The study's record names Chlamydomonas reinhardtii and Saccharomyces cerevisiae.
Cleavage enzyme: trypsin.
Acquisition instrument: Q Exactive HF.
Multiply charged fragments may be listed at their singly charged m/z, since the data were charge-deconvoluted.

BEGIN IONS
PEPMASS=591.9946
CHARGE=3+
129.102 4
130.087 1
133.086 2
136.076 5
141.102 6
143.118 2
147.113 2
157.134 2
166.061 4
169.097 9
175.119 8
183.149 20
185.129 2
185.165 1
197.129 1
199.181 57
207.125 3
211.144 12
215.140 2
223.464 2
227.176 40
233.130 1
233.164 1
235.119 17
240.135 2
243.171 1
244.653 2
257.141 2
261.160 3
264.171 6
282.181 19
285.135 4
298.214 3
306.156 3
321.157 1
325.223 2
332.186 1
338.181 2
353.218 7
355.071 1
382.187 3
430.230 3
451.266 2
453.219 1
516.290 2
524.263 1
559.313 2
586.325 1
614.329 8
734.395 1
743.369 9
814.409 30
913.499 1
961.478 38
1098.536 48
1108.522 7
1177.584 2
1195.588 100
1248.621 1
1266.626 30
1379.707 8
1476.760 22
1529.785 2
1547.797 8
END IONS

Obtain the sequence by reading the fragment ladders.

A neutral mass of 1772.962 Da follows from the precursor at m/z 591.9946 with charge 3+.

From the C-terminus, the y series, with water plus one proton (19.018) as its origin:
y1 175.119: +156.101 = R
y2 338.181: +163.062 = Y
y3 451.266: +113.085 = L/I
y4 614.329: +163.063 = Y
y5 743.369: +129.040 = E
y6 814.409: +71.040 = A
y7 961.478: +147.069 = F
y8 1098.536: +137.058 = H
y9 1195.588: +97.052 = P
y10 1266.626: +71.038 = A
y11 1379.707: +113.081 = L/I
y12 1476.760: +97.053 = P
y13 1547.797: +71.037 = A
From: last y ion; to: whole peptide (MH+); difference: 226.17 = possibly L/I + L/I

b series read N-terminus first; origin at a proton (1.007):
b2 227.176: +226.169 = possibly L/I + L/I
b3 298.214: +71.038 = A

That gives {226.169}APLAPHFAEYLYR; these steps do not settle the rest. L is written for L/I.

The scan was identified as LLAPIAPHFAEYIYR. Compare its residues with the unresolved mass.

Gap 226.169 -> LL (226.168)
Its calculated mass is 1772.961 Da, and the precursor gives 1772.962.

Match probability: 0.99
Assigned peaks:
136.08 → Imm-Y
141.10 → internal AP-CO
157.13 → internal LA-CO
169.10 → internal AP
175.12 → y1
183.15 → internal PI-CO
185.13 → internal LA
199.18 → a2
207.13 → internal PH-CO
211.14 → internal PI
227.18 → b2
235.12 → internal PH
257.14 → internal HF-CO
282.18 → internal LAP
285.14 → internal HF
298.21 → b3
306.16 → internal APH
321.16 → y2-NH3
338.18 → y2
353.22 → internal APIA
382.19 → internal PHF
451.27 → y3
516.29 → internal PIAPH
614.33 → y4
743.37 → y5
814.41 → y6
961.48 → y7
1098.54 → y8
1177.58 → y9-H2O
1195.59 → y9
1248.62 → y10-H2O
1266.63 → y10
1379.71 → y11
1476.76 → y12
1529.79 → y13-H2O
1547.80 → y13